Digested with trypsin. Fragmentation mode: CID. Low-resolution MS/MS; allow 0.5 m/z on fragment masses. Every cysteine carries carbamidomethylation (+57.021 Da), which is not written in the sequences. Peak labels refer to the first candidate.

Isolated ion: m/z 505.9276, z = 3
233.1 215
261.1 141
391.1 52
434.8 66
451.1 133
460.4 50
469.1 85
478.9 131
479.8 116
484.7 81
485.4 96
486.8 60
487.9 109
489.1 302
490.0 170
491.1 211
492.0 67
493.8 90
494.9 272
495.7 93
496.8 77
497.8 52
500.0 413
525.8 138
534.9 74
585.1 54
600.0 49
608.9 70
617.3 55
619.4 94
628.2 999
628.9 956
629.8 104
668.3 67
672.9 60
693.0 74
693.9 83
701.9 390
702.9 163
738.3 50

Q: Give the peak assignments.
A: 617.3 (y5); 585.1 (y10++); 628.2 (y11++); 701.9 (y12++); 261.1 (b2); 233.1 (a2); 500.0 (p-H2O+++)

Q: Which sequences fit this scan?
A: LFSDHEGLEDLLK
ID confidence: confident
Not ruled out: none

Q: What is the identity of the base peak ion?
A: Peak at m/z 628.2, assigned y11++: the last 11 residues (SDHEGLEDLLK), charge 2+.